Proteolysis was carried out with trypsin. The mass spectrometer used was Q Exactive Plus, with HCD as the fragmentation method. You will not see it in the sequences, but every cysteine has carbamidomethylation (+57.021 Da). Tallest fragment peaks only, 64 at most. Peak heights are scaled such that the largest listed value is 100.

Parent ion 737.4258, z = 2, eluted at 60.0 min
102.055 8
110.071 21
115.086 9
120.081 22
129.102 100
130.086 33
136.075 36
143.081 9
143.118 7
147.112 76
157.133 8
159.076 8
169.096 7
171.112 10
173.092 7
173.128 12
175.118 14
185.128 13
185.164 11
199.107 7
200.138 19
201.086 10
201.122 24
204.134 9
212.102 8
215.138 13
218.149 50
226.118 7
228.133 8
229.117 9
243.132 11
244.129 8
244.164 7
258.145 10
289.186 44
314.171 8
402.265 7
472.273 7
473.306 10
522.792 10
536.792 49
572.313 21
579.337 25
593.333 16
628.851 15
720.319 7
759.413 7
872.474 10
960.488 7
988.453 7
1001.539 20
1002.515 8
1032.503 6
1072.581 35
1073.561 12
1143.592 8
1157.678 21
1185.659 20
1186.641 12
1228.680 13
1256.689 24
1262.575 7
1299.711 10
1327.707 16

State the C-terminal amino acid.
It is lysine (K).

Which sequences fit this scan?
MTKRELIQ(deam)AIAAK
Confidence: 0.98

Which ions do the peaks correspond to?
102.055 imm. E; 115.086 internal AA-CO; 129.102 y1-H2O; 130.086 y1-NH3; 143.081 internal AA; 147.112 y1; 157.133 internal AI-CO; 173.092 internal Q(deam)A-CO; 185.128 internal AI; 200.138 y2-H2O; 201.086 internal Q(deam)A; 201.122 y2-NH3; 215.138 internal EL-CO; 218.149 y2; 243.132 internal EL; 289.186 y3; 314.171 internal IQ(deam)A; 402.265 y4; 473.306 y5; 536.792 b9++; 593.333 b10++; 628.851 b11++; 759.413 b6; 1001.539 b8; 1072.581 b9; 1185.659 b10; 1256.689 b11